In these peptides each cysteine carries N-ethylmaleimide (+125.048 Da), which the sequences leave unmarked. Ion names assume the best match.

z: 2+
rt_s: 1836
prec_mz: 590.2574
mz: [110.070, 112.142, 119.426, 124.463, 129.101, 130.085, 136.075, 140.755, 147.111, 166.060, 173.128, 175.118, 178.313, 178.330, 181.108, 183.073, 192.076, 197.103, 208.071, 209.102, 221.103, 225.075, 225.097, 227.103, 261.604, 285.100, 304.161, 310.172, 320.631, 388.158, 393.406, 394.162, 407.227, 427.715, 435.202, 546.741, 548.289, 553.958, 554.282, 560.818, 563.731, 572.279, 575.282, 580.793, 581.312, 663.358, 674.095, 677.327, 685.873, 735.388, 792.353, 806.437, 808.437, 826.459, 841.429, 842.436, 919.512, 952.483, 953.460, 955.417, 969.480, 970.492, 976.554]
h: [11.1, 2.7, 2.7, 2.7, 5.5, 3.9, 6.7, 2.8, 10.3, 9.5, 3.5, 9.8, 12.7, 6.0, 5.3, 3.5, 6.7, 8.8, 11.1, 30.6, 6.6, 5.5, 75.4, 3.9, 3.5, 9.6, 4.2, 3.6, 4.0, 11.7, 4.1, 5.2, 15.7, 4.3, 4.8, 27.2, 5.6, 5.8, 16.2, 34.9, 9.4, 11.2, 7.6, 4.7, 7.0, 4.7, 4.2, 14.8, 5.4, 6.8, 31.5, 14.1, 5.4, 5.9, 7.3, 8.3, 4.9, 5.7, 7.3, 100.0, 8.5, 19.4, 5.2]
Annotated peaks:
mz,ion
175.118,y(1)
304.161,y(2)
435.202,y(3)
548.289,y(4)
677.327,y(5)
792.353,y(6)
955.417,y(7)
546.741,y(8)++
225.097,b(2)
388.158,b(3)
197.103,a(2)
110.070,Imm-H
136.075,Imm-Y
Proposed sequence: SHYDEIMER (prob. 99%)
Modified residues: none
Chemical formula: C49H74N14O18S
Calculated monoisotopic mass: 1178.5026 Da
Intensity explained: 44%
Bonds covered: 8 of 8
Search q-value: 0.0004
Protein: Aminopeptidase (FGENESH: predicted gene_1.624, A0A0K3C7F8)
Protein positions: 855-863
Taxon: Rhodotorula toruloides
Precursor neutral mass: 1178.500 Da
Residues whose order the peaks leave open: none

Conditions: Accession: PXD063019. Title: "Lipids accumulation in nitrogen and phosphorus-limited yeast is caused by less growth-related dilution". The study's record names Yarrowia lipolytica and Rhodotorula toruloides. Sample conditions: strain: IFO0880; material: cells; method: label-free data-dependent acquisition, Orbitrap Fusion Lumos. Digested with trypsin. Fragmented by HCD.